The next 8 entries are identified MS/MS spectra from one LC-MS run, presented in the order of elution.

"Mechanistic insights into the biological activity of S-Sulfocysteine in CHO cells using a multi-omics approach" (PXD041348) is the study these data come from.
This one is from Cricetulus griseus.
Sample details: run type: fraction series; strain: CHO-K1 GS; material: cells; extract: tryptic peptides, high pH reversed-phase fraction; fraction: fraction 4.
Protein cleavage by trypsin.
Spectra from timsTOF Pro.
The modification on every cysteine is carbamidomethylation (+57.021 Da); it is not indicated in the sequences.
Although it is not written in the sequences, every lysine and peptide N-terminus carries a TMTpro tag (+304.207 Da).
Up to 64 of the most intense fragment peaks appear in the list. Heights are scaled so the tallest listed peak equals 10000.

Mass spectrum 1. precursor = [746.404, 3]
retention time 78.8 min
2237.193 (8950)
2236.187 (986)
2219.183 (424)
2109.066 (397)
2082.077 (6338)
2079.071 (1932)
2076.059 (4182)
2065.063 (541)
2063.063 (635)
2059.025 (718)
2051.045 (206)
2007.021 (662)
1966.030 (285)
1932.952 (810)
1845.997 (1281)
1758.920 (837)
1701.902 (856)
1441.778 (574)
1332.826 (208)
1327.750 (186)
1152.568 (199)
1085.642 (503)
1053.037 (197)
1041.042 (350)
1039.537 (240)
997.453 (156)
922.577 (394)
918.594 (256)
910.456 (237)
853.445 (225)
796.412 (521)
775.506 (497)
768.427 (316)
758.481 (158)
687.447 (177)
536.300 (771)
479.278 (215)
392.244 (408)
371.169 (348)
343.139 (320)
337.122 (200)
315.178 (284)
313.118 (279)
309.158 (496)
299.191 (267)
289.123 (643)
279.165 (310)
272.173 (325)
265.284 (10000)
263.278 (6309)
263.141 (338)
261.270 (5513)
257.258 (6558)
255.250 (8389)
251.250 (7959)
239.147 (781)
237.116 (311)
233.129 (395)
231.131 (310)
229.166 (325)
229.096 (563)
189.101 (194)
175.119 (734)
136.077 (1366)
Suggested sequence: SSGPYGGGGQYFAKPR, high
Chemical formula: C89[13C]14H155N23[15N]4O28
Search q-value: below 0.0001
Observed mass: 2236.190 Da
Fragment ions:
136.08 → imm. Y
175.12 → y1
272.17 → y2
392.24 → b1
479.28 → b2
536.30 → b3
687.45 → y3-NH3
758.48 → y4-NH3
775.51 → y4
796.41 → b5
853.45 → b6
910.46 → b7
922.58 → y5
1085.64 → y6
1152.57 → b10
1327.75 → y9
1441.78 → y11
1701.90 → y13
1758.92 → y14
1966.03 → b14
2063.06 → b15
2237.19 → prec

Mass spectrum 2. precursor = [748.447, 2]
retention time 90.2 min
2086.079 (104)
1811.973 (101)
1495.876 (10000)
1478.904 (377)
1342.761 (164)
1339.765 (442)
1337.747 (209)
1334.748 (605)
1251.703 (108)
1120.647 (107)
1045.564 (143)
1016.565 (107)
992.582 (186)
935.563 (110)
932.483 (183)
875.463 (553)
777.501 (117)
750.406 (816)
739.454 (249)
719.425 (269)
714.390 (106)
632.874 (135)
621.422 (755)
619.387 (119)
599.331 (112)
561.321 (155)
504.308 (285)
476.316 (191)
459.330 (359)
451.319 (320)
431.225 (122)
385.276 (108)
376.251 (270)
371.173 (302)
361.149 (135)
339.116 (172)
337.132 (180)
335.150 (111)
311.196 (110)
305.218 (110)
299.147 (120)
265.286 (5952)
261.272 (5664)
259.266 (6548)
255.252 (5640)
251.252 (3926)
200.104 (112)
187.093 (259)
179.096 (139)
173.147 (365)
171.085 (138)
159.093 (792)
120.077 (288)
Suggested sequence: AQGWQGLK, high
Chemical formula: C56[13C]14H112N14[15N]4O17
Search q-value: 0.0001
Observed mass: 1494.879 Da
Fragment ions:
159.09 → imm. W
376.25 → b1
451.32 → y1
476.32 → a2
504.31 → b2
561.32 → b3
621.42 → y3
739.45 → prec-H2O++
875.46 → b5
932.48 → b6
935.56 → y5
992.58 → y6
1045.56 → b7
1120.65 → y7
1495.88 → prec

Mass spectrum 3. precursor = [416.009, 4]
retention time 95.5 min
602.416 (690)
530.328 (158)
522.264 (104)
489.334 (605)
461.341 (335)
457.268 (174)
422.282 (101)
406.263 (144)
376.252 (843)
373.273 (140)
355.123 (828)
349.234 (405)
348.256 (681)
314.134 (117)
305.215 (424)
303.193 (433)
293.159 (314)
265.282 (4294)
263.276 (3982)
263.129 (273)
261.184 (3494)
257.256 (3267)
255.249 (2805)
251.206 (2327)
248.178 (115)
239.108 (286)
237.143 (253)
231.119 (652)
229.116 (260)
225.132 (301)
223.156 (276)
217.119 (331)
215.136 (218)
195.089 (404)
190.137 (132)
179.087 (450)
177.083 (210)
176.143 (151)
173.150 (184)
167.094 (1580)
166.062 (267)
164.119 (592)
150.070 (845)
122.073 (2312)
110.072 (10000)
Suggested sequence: ALLHGHVVELLR, high
Chemical formula: C70[13C]7H130N20[15N]2O18
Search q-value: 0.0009
Observed mass: 1660.007 Da
Fragment ions:
110.07 → imm. H
305.22 → intact tag
348.26 → a1
376.25 → b1
461.34 → a2
489.33 → b2
530.33 → y4
602.42 → b3

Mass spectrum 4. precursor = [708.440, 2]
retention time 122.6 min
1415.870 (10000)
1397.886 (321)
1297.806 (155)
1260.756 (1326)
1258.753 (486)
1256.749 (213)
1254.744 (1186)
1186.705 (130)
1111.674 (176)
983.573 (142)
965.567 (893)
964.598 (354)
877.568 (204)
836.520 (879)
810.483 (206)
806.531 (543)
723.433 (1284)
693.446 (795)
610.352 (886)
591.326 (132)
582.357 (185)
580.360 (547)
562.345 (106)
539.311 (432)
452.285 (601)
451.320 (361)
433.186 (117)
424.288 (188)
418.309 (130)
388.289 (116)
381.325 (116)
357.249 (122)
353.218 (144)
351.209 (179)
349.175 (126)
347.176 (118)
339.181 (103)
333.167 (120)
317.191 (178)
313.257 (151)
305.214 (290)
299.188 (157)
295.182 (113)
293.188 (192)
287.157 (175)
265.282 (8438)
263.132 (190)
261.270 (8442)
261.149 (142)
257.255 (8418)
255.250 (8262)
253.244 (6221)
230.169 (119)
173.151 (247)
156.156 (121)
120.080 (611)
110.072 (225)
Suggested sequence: FSALLEK, high
Chemical formula: C54[13C]14H112N10[15N]4O17
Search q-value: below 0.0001
Observed mass: 1414.865 Da
Fragment ions:
120.08 → imm. F
305.21 → intact tag
424.29 → a1
451.32 → y1
452.29 → b1
539.31 → b2
580.36 → y2
582.36 → a3
610.35 → b3
693.45 → y3
723.43 → b4
806.53 → y4
836.52 → b5
877.57 → y5
964.60 → y6
965.57 → b6
1415.87 → prec

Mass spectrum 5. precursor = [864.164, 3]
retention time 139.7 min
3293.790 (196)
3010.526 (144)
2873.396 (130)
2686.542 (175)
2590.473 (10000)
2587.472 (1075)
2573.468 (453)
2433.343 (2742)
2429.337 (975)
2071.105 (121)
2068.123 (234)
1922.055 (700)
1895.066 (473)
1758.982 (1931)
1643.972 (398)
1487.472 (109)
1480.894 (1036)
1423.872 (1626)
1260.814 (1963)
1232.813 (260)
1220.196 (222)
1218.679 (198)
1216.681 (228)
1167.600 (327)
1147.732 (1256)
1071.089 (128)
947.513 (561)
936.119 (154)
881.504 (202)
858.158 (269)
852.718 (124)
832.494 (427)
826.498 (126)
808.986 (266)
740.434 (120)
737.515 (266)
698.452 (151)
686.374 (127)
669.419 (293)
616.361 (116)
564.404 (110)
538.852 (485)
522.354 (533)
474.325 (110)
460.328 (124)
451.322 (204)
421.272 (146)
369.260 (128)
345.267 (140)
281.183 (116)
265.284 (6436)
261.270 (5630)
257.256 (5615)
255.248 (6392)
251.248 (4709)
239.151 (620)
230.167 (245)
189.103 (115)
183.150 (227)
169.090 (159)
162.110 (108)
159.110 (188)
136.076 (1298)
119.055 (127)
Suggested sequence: KPLEALYGYDYFAK, very high
Chemical formula: C106[13C]21H191N19[15N]6O31
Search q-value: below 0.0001
Observed mass: 2589.470 Da
Fragment ions:
136.08 → imm. Y
369.26 → b1++
451.32 → y1
474.33 → b3++
522.35 → y2
538.85 → b4++
669.42 → y3
737.52 → b1
832.49 → y4
858.16 → prec-H2O+++
947.51 → y5
1147.73 → b5
1167.60 → y7
1232.81 → a6
1260.81 → b6
1423.87 → b7
1480.89 → b8
1643.97 → b9
1758.98 → b10
1922.06 → b11
2590.47 → prec

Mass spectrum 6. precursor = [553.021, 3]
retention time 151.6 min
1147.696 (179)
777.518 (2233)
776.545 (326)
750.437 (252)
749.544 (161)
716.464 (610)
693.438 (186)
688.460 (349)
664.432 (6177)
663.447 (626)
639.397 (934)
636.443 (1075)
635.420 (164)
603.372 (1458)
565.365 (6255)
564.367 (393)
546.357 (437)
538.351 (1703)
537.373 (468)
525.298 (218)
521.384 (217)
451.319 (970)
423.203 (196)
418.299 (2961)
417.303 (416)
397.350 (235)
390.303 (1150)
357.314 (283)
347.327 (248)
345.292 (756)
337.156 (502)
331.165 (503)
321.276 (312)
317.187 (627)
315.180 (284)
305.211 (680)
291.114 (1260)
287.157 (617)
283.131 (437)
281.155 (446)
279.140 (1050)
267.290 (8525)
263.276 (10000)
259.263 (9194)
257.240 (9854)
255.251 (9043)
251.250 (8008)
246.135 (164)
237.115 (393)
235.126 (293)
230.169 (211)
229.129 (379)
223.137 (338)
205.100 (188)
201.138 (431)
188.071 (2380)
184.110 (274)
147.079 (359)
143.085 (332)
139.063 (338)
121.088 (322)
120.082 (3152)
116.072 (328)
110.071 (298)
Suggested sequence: LFVLLQTSK, very high
Chemical formula: C66[13C]14H135N13[15N]4O19
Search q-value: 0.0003
Observed mass: 1656.041 Da
Fragment ions:
120.08 → imm. F
305.21 → intact tag
390.30 → a1
418.30 → b1
451.32 → y1
537.37 → a2
538.35 → y2
565.37 → b2
636.44 → a3
639.40 → y3
664.43 → b3
750.44 → y4-NH3
777.52 → b4

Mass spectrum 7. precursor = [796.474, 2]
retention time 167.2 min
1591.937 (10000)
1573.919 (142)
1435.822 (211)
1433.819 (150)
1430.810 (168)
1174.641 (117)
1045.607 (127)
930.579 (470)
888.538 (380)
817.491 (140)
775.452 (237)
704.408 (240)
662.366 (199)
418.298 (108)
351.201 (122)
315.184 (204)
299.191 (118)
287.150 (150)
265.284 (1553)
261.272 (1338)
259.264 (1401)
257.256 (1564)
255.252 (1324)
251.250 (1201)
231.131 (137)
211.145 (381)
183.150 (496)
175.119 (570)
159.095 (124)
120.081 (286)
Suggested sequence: LEDILPLAFTR, high
Chemical formula: C68[13C]7H123N15[15N]2O20
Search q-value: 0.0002
Observed mass: 1590.933 Da
Fragment ions:
120.08 → imm. F
175.12 → y1
418.30 → b1
662.37 → b3
704.41 → y6
775.45 → b4
817.49 → y7
888.54 → b5
930.58 → y8
1045.61 → y9
1174.64 → y10
1591.94 → prec

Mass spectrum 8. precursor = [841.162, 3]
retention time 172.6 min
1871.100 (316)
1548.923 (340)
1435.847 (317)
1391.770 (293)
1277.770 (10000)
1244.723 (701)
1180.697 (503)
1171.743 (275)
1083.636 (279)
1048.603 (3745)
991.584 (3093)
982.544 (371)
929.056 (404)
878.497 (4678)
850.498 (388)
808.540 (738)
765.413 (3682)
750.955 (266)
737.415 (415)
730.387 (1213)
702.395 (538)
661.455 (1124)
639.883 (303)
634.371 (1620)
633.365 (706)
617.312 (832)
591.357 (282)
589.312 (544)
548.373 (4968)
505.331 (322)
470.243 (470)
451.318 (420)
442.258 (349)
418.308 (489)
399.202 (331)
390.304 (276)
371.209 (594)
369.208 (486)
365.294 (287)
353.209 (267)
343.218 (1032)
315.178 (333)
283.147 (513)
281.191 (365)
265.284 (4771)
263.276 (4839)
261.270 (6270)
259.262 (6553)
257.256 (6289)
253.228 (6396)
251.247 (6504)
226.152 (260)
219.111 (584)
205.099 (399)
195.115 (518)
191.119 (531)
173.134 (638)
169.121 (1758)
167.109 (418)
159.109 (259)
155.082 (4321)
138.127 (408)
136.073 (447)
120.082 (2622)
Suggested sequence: ISEMLLGPVPPGFAFLPK, very high
Chemical formula: C109[13C]14H195N21[15N]4O28S
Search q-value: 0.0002
Observed mass: 2520.464 Da
Fragment ions:
120.08 → imm. F
390.30 → a1
399.20 → internal-PPGF
451.32 → y1
470.24 → internal-PPGFA
505.33 → b2
548.37 → y2
617.31 → internal-PPGFAF
634.37 → b3
661.46 → y3
737.42 → a4
765.41 → b4
850.50 → a5
878.50 → b5
991.58 → b6
1048.60 → b7
1083.64 → y7
1180.70 → y8
1244.72 → b9
1277.77 → y9
1871.10 → y15-NH3